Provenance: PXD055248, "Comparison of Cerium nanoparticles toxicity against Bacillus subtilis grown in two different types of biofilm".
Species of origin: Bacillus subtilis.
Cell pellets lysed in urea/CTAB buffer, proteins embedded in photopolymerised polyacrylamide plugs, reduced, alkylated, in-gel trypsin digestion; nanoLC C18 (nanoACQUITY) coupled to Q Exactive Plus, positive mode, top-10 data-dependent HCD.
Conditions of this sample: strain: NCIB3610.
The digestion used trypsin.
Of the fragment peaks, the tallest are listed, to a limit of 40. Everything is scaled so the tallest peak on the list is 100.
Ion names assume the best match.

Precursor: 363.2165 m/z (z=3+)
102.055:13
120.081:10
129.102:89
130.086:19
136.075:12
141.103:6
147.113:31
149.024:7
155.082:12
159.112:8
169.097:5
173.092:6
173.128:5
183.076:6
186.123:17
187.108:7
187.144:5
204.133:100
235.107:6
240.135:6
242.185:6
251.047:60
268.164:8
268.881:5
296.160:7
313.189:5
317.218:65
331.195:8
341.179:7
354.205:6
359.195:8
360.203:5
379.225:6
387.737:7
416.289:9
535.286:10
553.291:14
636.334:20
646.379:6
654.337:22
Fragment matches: y1 +K at 147.113; y2 +G at 204.133; y3 +I at 317.218; y3^2 at 159.112; y4 +V at 416.289; y6 +ET at 646.379; y7^2 +K at 387.737; y1-H2O at 129.102; y1-NH3 at 130.086; y2-H2O at 186.123; y2-NH3 at 187.108; y7-NH3^2 at 379.225; b2-H2O at 183.076; b3-H2O at 296.160; b5-H2O at 553.291; b6-H2O at 654.337; a1 at 102.055; a2 at 173.092; internal IK at 242.185; internal KET-H2O at 341.179; internal KET at 359.195
Candidates, best first:
1. EAIKETVIGK | 99%
Mods: none; Calculated monoisotopic mass: 1086.6285 Da; Precursor error: -0.7 ppm; Explained intensity: 69%; Bond coverage: 6 of 9; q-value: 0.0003; Organism: Bacillus subtilis; Measured neutral mass: 1086.628 Da; Residues the ladder does not order: E1-I3, E5-T6